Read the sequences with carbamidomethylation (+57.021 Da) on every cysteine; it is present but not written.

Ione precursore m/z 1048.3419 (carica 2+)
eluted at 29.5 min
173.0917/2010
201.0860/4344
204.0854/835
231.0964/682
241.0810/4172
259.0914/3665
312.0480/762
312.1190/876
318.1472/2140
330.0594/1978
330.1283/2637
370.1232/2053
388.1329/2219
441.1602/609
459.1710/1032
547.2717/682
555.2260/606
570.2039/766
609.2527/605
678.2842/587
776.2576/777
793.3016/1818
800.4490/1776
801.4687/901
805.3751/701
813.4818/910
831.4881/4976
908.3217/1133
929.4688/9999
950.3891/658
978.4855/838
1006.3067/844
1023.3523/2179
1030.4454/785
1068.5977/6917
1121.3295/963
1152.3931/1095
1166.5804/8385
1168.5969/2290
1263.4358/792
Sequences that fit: {"AEEEEEEEDDDS(+79.97)GEEM(+15.99)K": "very strong, 99%"}
Mods: phosphorylation on S12 and oxidation on M16; Formula: C76H115N18O47PS; Calculated monoisotopic mass: 2094.6620 Da; Precursor error: +3.4 ppm; Intensity explained: 32%; Cleavages seen: 7 of 16; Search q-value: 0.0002; Neutral mass: 2094.669 Da; Residues the ladder does not order: A1-E2, G13-K17
Matched peaks: a(2) (173.0917), b(2) (201.0860), b(3)-H2O (312.1190), b(3) (330.1283), int EEE-H2O (370.1232), int EEE (388.1329), b(4)-H2O (441.1602), b(4) (459.1710), b(5)-H2O (570.2039), y(5) (609.2527), y(6) (776.2576), y(7)-H3PO4 (793.3016), y(8)-H3PO4 (908.3217), y(8) (1006.3067), y(9)-H3PO4 (1023.3523), y(9) (1121.3295), y(10)-H3PO4 (1152.3931)

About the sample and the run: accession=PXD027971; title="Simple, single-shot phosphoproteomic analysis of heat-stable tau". The study covers Macaca mulatta and Rattus norvegicus. Recorded for this sample: material: dorsolateral prefrontal cortex; time: 15.5 years of age; age group: young; extract: heat-stable fraction, TiO2 phosphopeptide enrichment. The peptides result from digestion with trypsin. For these measurements the instrument was Q Exactive.